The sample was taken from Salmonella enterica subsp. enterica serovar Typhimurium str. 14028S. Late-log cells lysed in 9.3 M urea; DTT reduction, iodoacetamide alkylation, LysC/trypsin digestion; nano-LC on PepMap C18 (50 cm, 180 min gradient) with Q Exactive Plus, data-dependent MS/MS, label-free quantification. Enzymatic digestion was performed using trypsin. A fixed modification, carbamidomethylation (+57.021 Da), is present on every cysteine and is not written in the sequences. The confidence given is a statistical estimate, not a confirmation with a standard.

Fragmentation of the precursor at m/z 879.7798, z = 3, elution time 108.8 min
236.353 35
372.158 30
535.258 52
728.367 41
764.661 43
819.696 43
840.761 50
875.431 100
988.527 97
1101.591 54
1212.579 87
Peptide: GRTLNDAFIILDESQNTTIEQMK
Estimated probability: 90%
Monoisotopic mass: 2636.3116 Da | Precursor mass error: +2.3 ppm | Matched intensity: 68% | Measured neutral mass: 2636.318 Da | Residues the ladder does not order: G1-R2, T3-A7, L11-I19, E20-K23
Ions assigned: 535.258 y(4), 1212.579 y(21)++, 728.367 b(7), 875.431 b(8) +F, 988.527 b(9) +I, 1101.591 b(10) +I